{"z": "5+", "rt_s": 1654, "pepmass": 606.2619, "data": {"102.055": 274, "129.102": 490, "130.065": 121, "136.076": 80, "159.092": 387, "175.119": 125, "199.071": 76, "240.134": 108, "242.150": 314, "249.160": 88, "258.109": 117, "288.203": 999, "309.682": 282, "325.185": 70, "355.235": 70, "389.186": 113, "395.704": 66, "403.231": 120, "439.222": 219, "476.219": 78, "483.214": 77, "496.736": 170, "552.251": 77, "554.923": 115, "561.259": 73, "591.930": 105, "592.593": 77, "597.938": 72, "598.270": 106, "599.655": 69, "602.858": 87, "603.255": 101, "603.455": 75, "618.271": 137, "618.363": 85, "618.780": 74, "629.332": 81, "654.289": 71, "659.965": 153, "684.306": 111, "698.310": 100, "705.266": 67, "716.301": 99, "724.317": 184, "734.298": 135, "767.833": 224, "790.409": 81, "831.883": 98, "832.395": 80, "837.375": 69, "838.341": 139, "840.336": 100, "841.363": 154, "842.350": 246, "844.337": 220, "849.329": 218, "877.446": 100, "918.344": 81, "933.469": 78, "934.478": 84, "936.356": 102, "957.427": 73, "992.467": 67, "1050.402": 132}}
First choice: KMESEEDSNWEKSPDNEDSGDSKDIR - 0.99
Mods: none
Chemical formula: C121H187N35O54S
Theoretical neutral mass: 3026.2683 Da
Matched intensity: 58%
Protein match: Golgi phosphoprotein 3-like (GOLPH3L, Q9H4A5)
Location: 20-45
Neutral mass: 3026.273 Da
Residues the ladder does not order: K1-E3, P14-D15, G20-D21, S22-K23
Explained peaks: y1 at 175.119 | y2 at 288.203 | y3 at 403.231 | y5 at 618.363 | y5²⁺ at 309.682 | y7 at 790.409 | y7²⁺ at 395.704 | y8 at 877.446 | y8²⁺ at 439.222 | y9 at 992.467 | y9²⁺ at 496.736 | y10²⁺ at 561.259 | y11²⁺ at 618.271 | y13²⁺ at 724.317 | y13³⁺ at 483.214 | y14²⁺ at 767.833 | y15²⁺ at 831.883 | y15³⁺ at 554.923 | y16³⁺ at 597.938 | y17³⁺ at 659.965 | b3 at 389.186 | b4 at 476.219 | b6 at 734.298 | b7 at 849.329 | b8 at 936.356 | b9 at 1050.402 | y10-H2O²⁺ at 552.251 | b8-H2O at 918.344 | precursor-NH3⁵⁺ at 602.858 | E immonium at 102.055 | W immonium at 159.092 | y16³⁺ M+1 at 598.270

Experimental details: Species of origin: Homo sapiens. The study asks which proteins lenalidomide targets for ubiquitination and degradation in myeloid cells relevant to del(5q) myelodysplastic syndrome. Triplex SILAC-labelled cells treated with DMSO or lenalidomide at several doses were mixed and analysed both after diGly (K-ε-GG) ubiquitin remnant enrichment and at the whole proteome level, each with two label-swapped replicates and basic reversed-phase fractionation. Recorded for this sample: extract: whole proteome; method: triplex SILAC (light/medium/heavy), basic reversed-phase fractionation, Q Exactive; silac mix: light DMSO, medium lenalidomide 1 uM, heavy lenalidomide 10 uM; fraction: 04. Digestion protease: trypsin. Fragmentation: HCD.